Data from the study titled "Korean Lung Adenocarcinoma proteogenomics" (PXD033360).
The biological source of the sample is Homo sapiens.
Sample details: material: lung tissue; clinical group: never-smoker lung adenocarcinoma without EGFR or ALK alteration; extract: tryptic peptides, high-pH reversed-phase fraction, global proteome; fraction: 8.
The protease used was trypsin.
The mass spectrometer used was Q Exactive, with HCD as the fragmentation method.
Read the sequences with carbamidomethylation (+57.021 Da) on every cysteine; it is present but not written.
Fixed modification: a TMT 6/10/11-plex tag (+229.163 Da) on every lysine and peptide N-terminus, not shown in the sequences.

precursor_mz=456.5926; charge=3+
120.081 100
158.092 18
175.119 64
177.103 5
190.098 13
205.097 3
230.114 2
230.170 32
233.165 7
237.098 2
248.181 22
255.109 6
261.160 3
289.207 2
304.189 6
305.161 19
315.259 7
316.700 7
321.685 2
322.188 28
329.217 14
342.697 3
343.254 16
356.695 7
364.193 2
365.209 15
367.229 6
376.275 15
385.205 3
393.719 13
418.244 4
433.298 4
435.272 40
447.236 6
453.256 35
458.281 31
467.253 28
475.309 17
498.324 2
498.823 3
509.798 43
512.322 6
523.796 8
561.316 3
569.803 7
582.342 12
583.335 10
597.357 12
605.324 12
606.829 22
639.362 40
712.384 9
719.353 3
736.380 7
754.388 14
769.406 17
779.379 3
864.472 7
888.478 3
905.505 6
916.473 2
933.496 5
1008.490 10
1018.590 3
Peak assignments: 175.119 [y1 +R]; 322.188 [y2 +F]; 435.272 [y3 +L]; 582.342 [y4 +F]; 639.362 [y5 +G]; 754.388 [y6 +D]; 343.254 [b1 +L]; 458.281 [b2 +D]; 365.209 [b4++ +RD]; 393.719 [b5++ +G]; 933.496 [b6 +F]; 467.253 [b6++]; 523.796 [b7++ +L]; 158.092 [y1-NH3]; 305.161 [y2-NH3]; 418.244 [y3-NH3]; 736.380 [y6-H2O]; 447.236 [y7-NH3++]; 1008.490 [y8-NH3]; 597.357 [b3-NH3]; 712.384 [b4-NH3]; 356.695 [b4-NH3++]; 769.406 [b5-NH3]; 385.205 [b5-NH3++]; 916.473 [b6-NH3]; 315.259 [a1]; 905.505 [a6]; 177.103 [internal-GF-CO]; 205.097 [internal-GF]; 233.165 [internal-FL-CO]; 261.160 [internal-FL]; 120.081 [imm(F)]; 230.170 [tag ion]
Likeliest peptide: LDRDGFLFR (tentative); alternatively IDRDGFLFR (tentative)
I/L variants: identical fragment masses.
Precursor neutral mass: 1366.756 Da